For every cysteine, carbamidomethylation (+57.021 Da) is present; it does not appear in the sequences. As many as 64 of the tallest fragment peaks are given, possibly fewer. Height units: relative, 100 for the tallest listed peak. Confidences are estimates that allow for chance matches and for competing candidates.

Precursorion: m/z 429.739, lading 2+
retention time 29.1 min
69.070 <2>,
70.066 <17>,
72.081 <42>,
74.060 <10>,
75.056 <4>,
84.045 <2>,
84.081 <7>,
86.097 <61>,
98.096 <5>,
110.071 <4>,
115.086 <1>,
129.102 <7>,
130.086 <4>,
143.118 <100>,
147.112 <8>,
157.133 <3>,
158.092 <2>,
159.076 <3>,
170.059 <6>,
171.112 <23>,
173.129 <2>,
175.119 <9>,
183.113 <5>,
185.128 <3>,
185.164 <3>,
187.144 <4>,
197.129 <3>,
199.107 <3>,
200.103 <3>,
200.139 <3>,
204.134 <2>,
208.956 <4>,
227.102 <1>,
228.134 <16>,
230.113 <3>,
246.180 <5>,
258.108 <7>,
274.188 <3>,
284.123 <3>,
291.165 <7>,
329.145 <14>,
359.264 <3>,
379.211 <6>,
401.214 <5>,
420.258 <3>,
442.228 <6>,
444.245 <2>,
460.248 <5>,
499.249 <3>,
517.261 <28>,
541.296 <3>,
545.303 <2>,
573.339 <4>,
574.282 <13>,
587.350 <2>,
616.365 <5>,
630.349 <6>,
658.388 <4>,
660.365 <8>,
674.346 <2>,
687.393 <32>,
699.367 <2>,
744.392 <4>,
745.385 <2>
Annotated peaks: 175.119 (y1), 274.188 (y2), 460.248 (y4), 573.339 (y5), 660.365 (y6), 379.211 (y7^2), 199.107 (b2), 158.092 (y1-NH3), 74.060 (a1), 171.112 (a2), 70.066 (immonium P), 72.081 (immonium V), 84.045 (immonium E-H2O), 86.097 (immonium L/I)
Putative peptide: TPSIGEVR (0.99)
Chemical formula: C36H63N11O13
Calculated mass: 857.4607 Da
Matched intensity: 34%
Source protein: (S)-3-amino-2-methylpropionate transaminase (RAM_40485, A0A9R0P5E1)
Protein's organism: Amycolatopsis mediterranei
Observed mass: 857.463 Da
Order not shown by the fragments: G5-E6

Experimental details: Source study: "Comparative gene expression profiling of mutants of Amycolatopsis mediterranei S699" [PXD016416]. Origin (species): Amycolatopsis mediterranei S699. Proteome profiling compares wild type Amycolatopsis mediterranei S699 with the mutant DCO#34, which produces 24-desmethylrifamycin B, at 42 h and 96 h of growth to study how rifamycin and its analog are made. A strain that does not produce the analog serves as negative control. Sample details: material: cells. The digestion used trypsin. Spectra were acquired on Q Exactive.